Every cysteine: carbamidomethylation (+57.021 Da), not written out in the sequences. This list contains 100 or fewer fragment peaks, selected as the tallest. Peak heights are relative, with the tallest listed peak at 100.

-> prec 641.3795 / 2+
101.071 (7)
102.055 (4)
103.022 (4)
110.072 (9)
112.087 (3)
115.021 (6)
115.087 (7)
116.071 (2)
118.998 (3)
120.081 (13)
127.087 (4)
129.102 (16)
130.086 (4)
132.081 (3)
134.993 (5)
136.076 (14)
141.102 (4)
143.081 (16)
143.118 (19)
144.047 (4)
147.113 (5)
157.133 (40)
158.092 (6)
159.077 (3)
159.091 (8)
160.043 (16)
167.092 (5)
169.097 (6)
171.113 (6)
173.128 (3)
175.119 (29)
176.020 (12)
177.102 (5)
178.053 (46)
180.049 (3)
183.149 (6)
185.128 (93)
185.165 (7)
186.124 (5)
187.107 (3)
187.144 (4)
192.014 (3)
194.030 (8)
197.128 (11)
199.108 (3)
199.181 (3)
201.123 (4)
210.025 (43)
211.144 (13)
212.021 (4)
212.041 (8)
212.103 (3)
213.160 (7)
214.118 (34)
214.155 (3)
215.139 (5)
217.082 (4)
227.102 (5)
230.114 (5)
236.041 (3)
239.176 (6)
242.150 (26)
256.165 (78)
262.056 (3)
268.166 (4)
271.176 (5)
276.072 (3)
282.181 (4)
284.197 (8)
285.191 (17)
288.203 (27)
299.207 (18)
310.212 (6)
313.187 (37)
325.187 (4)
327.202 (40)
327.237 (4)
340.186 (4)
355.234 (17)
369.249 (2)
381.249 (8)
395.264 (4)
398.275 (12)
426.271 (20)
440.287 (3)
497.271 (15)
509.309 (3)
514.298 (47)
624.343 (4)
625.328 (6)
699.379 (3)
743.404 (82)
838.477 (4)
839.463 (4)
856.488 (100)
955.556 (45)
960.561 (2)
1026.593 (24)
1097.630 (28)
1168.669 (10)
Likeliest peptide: IAAAVLTQPELR
How sure: very high, 99%
Alternative assignments: none close
Modifications: none | Theoretical neutral mass: 1280.7452 Da | Backbone bonds with an ion: 9 of 11 | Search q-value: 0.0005
What each peak is: 101.071 Q immonium; 102.055 E immonium; 112.087 R-17 immonium; 115.087 int. AA-28; 143.081 int. AA; 143.118 int. AV-28; 157.133 a2; 158.092 y1-17; 171.113 int. AV; 175.119 y1; 185.128 b2; 185.165 int. VL-28; 187.144 int. LT-28; 197.128 int. LT-18; 199.108 int. PE-28; 212.103 int. TQ-18; 213.160 int. VL; 214.118 int. AAA; 215.139 int. LT; 227.102 int. PE; 230.114 int. TQ; 242.150 int. AAV; 256.165 b3; 271.176 y2-17; 284.197 int. AVL; 288.203 y2; 299.207 a4; 313.187 int. AAAV; 327.202 b4; 340.186 int. PEL; 355.234 int. AAVL; 398.275 a5; 426.271 b5; 497.271 y4-17; 514.298 y4; 624.343 y5-18; 625.328 y5-17; 743.404 y6; 838.477 y7-18; 839.463 y7-17; 856.488 y7; 955.556 y8; 1026.593 y9; 1097.630 y10; 1168.669 y11

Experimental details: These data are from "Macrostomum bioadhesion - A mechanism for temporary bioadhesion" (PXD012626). Species: Macrostomum lignano. Footprint, tail tissue or PNA pull-down proteins reduced (DTT), alkylated (iodoacetamide), digested with trypsin, chymotrypsin, V8, LysC or LysN, ZipTip C18 cleanup; nano-HPLC C18 column coupled to Q Exactive. Conditions of this sample: strain: DV1; material: adhesive footprints. The digesting enzyme was trypsin. The spectra come from Q Exactive, and fragmentation was by HCD.